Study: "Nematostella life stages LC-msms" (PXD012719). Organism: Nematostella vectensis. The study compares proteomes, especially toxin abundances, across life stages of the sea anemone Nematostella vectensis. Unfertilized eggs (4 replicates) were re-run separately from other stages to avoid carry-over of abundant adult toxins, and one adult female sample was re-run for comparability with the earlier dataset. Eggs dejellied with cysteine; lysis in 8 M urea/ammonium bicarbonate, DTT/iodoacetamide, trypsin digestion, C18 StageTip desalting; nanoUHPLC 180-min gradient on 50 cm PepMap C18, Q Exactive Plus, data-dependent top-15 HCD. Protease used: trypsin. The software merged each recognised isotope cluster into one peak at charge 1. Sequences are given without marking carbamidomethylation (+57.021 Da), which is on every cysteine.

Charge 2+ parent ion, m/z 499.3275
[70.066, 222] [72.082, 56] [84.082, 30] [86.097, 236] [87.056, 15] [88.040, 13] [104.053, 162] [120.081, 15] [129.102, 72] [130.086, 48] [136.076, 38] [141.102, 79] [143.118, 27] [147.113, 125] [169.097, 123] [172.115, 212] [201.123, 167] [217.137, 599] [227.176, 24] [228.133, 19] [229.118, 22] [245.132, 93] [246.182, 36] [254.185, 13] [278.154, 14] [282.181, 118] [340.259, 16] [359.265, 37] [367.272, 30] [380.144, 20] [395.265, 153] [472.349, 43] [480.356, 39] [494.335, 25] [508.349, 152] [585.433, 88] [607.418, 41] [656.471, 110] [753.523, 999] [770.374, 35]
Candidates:
* MLPAILLVK, secure
Elemental formula: C48H88N10O10S | Calculated monoisotopic mass: 996.6406 Da | Precursor mass error: -0.1 ppm | Matched intensity: 84% | Cleavages seen: 7 of 8 | Protein's organism: Nematostella vectensis | Stretches of unproven order: M1-L2
Ion assignments: y7 = 753.52; a2 = 217.14; imm(L/I) = 86.10; imm(P) = 70.07; imm(M) = 104.05; int LPAI = 395.27; int PAILL = 508.35; y1 = 147.11; int PA = 169.10; int LPA = 282.18; y6 = 656.47; b2 = 245.13; y5 = 585.43; int PA-CO = 141.10; y1-H2O = 129.10; imm(V) = 72.08; y1-NH3 = 130.09; y4 = 472.35; int PAILLV = 607.42; y3 = 359.27; y2 = 246.18; imm(K-NH3) = 84.08; int IL = 227.18; int ILL = 340.26